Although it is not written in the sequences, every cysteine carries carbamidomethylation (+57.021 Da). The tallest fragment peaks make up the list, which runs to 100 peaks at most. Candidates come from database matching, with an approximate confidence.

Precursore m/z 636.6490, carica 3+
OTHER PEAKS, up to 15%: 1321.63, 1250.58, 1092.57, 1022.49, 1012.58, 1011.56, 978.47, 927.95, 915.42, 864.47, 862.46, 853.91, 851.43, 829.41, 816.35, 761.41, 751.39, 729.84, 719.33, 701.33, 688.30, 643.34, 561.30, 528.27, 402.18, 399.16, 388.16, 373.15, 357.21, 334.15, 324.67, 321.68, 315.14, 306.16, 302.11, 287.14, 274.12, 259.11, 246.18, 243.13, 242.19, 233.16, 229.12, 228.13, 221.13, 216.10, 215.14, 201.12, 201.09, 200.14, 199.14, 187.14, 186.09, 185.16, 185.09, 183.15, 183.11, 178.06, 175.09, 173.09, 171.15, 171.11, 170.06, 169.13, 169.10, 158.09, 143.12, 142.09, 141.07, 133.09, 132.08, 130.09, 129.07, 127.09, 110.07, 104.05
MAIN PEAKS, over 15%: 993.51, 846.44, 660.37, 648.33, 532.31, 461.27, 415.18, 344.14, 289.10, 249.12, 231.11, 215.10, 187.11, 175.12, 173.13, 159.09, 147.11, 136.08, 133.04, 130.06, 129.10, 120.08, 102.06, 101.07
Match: DVEALCQVFWQASQVK
Match confidence: confident, 99%
Calculated mass: 1906.9247 Da | Precursor error: +0.2 ppm | Cleavages seen: 13 of 15 | Source protein: Transketolase-like protein 1 (TKTL1, P51854) | Residues: 191-206 | Organism: Homo sapiens | Order not shown by the fragments: D1-V2, S13-Q14
Fragment annotation:
  120.08 imm(F)
  187.11 a2
  159.09 imm(W)
  129.10 y1-H2O
  215.10 b2
  993.51 y8
  846.44 y7
  532.31 y5
  660.37 y6
  101.07 imm(Q)
  147.11 y1
  415.18 b4
  461.27 y4
  133.04 imm(C(cam))
  289.10 internal CQ
  102.06 imm(E)
  344.14 b3
  643.34 y6-NH3
  130.09 y1-NH3
  528.27 b5
  201.12 internal VE-CO
  201.09 internal EA
  246.18 y2
  388.16 internal CQV
  915.42 b8
  216.10 internal SQ
  1092.57 y9
  816.35 b7
  688.30 b6
  402.18 internal LCQ
  173.09 internal EA-CO
  334.15 internal FW
  229.12 internal VE
  274.12 internal LC
  228.13 internal QV
  315.14 internal WQ
  306.16 internal FW-CO
  357.21 y3-NH3
  200.14 internal QV-CO
  287.14 internal QAS
  321.68 y6-H2O++
  829.41 y7-NH3

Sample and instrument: Species sampled: Homo sapiens. Proteolytic enzyme: trypsin. Precursors were fragmented using HCD.